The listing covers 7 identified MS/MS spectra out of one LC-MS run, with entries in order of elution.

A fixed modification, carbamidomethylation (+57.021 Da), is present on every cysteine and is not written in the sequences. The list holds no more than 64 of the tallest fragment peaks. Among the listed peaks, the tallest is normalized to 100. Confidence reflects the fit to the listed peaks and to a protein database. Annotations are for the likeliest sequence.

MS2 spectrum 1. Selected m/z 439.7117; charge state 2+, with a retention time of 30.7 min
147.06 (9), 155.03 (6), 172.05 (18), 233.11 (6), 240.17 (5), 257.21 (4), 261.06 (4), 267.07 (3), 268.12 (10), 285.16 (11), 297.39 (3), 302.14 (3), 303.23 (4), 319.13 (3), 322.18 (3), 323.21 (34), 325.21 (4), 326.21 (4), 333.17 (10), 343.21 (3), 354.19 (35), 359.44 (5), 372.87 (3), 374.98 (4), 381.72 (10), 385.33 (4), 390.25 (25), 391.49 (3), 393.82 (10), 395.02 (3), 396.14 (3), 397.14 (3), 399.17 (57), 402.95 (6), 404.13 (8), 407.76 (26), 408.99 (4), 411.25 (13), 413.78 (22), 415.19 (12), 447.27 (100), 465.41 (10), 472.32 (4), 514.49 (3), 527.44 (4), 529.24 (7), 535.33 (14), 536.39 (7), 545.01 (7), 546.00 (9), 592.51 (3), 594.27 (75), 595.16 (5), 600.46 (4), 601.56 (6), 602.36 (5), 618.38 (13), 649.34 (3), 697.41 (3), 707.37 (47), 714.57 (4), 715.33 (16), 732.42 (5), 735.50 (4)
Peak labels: 147.06 y1 | 333.17 y2 | 390.25 y3 | 447.27 y4 | 594.27 y5 | 707.37 y6 | 354.19 y6^2 | 411.25 y7^2 | 172.05 b2 | 285.16 b3 | 732.42 b7 | 155.03 b2-NH3 | 267.07 b3-H2O | 268.12 b3-NH3 | 415.19 b4-NH3 | 529.24 b6-NH3 | 715.33 b7-NH3 | 257.21 a3 | 595.16 y5 13C
Top candidate: GNLM[Oxidation]GGWK (0.99)
Explained intensity: 54%; Precursor neutral mass: 877.409 Da

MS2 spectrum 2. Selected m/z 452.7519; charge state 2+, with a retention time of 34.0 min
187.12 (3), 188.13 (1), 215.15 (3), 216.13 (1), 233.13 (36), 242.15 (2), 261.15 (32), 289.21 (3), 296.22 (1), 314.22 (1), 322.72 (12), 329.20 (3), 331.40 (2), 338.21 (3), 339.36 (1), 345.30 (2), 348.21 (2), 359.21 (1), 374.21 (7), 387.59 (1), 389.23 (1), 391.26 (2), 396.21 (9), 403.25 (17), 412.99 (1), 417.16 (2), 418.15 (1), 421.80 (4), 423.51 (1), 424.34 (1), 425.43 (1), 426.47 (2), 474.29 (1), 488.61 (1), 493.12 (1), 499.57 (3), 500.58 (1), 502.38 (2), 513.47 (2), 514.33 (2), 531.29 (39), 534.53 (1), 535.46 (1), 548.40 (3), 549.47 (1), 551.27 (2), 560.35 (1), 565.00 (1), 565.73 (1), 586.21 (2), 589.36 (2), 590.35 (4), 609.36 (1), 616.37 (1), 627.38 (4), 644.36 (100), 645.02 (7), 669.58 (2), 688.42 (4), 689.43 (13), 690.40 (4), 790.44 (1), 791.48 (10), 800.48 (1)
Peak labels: 289.21 y2 | 403.25 y3 | 531.29 y4 | 644.36 y5 | 322.72 y5^2 | 791.48 y6 | 396.21 y6^2 | 261.15 b2 | 374.21 b3 | 502.38 b4 | 627.38 y5-NH3 | 233.13 a2
Top candidate: IFLQNNR (0.99)
Explained intensity: 71%; Source protein: Reticulon-4 receptor-like 1 (Rtn4rl1, Q8K0S5); Precursor neutral mass: 903.489 Da

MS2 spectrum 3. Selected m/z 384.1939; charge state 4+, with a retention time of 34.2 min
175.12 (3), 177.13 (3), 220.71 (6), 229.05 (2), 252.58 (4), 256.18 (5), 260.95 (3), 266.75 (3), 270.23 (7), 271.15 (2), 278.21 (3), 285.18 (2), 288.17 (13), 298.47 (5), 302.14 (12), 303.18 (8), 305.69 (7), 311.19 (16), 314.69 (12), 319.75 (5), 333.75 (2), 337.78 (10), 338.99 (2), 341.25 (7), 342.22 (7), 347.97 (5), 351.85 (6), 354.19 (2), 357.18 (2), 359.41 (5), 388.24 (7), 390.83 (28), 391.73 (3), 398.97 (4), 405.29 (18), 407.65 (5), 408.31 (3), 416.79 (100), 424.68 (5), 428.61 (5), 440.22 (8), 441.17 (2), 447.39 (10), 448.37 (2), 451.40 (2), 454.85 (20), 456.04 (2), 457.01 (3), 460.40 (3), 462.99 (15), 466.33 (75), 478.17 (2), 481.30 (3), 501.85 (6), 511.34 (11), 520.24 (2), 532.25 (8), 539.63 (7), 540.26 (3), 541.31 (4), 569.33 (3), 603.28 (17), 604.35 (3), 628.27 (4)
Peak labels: 175.12 y1 | 440.22 y3 | 541.31 y4 | 628.27 y5 | 314.69 y5^2 | 416.79 y7^2 | 466.33 y8^2 | 311.19 y8^3 | 462.99 y12^3 | 532.25 b4 | 603.28 b5 | 302.14 b5^2 | 441.17 y3 13C | 604.35 b5 13C
Top candidate: M[Oxidation]DRLAVGFSTHQR (0.99)
Explained intensity: 49%; Precursor neutral mass: 1532.746 Da

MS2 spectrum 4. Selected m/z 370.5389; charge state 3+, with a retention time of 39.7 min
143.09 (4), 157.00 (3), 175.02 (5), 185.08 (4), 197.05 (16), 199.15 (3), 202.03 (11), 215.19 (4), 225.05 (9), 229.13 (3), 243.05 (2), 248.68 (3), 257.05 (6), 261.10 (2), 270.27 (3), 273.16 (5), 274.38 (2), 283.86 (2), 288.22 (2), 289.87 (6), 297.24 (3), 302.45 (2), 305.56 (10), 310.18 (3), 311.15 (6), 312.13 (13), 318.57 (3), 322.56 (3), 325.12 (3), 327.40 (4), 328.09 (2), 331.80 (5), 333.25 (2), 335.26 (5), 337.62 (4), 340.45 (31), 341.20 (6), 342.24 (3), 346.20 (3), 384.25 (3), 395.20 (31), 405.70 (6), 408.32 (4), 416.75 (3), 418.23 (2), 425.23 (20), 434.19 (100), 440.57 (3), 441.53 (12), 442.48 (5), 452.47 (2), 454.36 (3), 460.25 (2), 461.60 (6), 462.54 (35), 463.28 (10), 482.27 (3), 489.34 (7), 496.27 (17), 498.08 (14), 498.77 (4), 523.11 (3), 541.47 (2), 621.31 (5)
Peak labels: 175.02 y1 | 312.13 y2 | 425.23 y3 | 496.27 y4 | 305.56 y5^2 | 434.19 y8^2 | 243.05 b2 | 225.05 b2-H2O | 395.20 b4-H2O
Top candidate: EIGISNALHR (0.99)
Explained intensity: 40%; Precursor neutral mass: 1108.595 Da

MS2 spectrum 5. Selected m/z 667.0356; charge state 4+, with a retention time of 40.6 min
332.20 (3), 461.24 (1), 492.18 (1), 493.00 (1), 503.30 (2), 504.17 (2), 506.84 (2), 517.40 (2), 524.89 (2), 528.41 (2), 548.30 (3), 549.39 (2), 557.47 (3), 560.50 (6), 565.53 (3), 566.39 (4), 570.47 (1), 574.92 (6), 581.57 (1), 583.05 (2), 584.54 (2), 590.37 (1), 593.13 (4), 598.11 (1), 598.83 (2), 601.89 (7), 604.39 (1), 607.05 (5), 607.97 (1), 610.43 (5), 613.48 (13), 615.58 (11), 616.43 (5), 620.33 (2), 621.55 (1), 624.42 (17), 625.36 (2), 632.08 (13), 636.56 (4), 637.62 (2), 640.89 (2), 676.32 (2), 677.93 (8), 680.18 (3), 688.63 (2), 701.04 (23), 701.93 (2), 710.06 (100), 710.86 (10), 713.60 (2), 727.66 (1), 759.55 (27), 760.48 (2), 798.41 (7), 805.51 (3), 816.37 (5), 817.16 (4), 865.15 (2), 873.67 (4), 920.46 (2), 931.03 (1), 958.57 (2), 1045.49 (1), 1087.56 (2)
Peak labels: 332.20 y3 | 798.41 y7 | 560.50 y10^2 | 710.06 y13^2 | 759.55 y14^2 | 816.37 y15^2 | 873.67 y16^2 | 548.30 b5 | 805.51 b7 | 920.46 b8 | 574.92 b10^2 | 624.42 b11^2 | 549.39 b5 13C
Top candidate: GKDCSQEDNNVEGLAHLM[Oxidation]M[Oxidation]GDQGK (0.99)
Explained intensity: 51%; Precursor neutral mass: 2664.113 Da

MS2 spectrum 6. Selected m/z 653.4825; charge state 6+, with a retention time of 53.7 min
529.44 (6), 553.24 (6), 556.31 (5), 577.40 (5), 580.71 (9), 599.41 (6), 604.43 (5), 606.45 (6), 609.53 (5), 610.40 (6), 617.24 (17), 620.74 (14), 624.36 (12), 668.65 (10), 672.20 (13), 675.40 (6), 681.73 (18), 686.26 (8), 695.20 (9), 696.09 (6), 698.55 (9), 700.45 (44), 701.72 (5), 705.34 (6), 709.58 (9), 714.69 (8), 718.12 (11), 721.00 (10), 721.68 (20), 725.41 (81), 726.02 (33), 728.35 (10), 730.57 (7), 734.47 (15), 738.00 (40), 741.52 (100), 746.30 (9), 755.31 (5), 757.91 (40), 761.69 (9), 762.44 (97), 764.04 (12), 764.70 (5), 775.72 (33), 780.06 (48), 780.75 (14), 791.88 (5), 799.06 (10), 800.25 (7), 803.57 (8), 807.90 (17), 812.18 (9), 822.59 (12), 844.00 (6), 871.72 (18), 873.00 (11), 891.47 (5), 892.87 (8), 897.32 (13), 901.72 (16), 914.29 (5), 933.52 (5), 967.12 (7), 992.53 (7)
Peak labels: 741.52 y18^3 | 780.06 y19^3 | 672.20 b6
Top candidate: LTVDDQQAM[Oxidation]TGQM[Oxidation]AGDHTRLEFHNIETGIITERR (0.90)
Explained intensity: 16%; Precursor neutral mass: 3914.851 Da

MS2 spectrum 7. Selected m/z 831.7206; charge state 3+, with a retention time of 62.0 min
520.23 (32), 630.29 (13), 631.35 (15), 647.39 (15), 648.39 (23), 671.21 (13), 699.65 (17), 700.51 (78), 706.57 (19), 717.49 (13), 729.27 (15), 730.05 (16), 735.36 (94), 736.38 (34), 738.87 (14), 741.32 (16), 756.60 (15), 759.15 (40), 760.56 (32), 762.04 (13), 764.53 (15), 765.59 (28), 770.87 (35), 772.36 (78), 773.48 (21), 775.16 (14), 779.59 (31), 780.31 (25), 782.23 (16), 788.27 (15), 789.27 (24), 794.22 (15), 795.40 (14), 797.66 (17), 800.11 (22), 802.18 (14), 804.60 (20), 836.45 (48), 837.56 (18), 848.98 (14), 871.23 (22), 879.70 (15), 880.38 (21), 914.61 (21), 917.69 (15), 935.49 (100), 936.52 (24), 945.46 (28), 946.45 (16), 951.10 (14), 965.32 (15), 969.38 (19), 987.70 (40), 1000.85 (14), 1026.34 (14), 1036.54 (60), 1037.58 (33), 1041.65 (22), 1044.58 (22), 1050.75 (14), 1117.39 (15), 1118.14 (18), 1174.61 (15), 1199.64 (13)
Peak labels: 520.23 y4 | 648.39 y5 | 735.36 y6 | 836.45 y7 | 935.49 y8 | 1036.54 y9 | 1199.64 y10 | 630.29 b6 | 945.46 b8 | 729.27 b12^2 | 779.59 b13^2 | 987.70 b17^2 | 1117.39 b19^2 | 631.35 y5-NH3 | 741.32 b7-H2O | 770.87 b13-H2O^2 | 736.38 y6 13C | 837.56 y7 13C | 936.52 y8 13C | 946.45 b8 13C | 1037.58 y9 13C
Top candidate: GKSEVEEWSDM[Oxidation]YTVTSQLM[Oxidation]LK (0.99)
Explained intensity: 44%; Precursor neutral mass: 2492.140 Da

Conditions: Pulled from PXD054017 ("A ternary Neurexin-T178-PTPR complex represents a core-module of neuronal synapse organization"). The study's record names Mus musculus and Rattus norvegicus. The protease used was trypsin. Fragmentation technique: CID. MS2 resolution: low (0.5 m/z tolerance).